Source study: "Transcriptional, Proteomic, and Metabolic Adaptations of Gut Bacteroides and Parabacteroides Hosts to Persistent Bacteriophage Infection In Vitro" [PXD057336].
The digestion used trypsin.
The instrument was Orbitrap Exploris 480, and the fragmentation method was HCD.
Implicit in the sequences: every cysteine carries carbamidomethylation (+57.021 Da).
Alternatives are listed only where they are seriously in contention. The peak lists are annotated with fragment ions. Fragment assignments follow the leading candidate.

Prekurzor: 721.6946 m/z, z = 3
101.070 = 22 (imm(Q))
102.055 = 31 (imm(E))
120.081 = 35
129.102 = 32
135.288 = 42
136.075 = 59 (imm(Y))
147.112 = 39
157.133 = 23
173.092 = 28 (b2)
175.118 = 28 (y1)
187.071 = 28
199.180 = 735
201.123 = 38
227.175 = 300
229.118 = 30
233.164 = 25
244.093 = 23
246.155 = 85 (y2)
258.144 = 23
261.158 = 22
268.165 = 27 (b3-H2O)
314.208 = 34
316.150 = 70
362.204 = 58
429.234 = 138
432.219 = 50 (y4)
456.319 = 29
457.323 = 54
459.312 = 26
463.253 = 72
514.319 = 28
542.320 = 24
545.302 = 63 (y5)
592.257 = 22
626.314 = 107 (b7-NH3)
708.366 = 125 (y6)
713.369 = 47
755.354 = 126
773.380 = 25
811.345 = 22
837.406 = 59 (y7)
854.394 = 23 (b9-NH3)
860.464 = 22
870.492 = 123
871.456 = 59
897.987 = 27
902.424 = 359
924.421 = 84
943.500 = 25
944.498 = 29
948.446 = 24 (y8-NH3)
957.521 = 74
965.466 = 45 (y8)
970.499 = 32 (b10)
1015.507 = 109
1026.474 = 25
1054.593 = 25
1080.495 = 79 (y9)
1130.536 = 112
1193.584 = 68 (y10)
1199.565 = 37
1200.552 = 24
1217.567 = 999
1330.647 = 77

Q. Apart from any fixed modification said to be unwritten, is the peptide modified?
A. No, none to report.

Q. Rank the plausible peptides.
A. ATLSGNVNNVLDQEYIADAR
Certainty: 99%
Looks chimeric with: IISDIFEYTSQK (2+, m/z 722.37): y1 147.112, b2 227.175, b3 314.208, y3 362.204, b4 429.234, y4 463.253, b5 542.320, y6 755.354, y7 902.424, y8 1015.507, y9 1130.536, y10 1217.567, y11 1330.647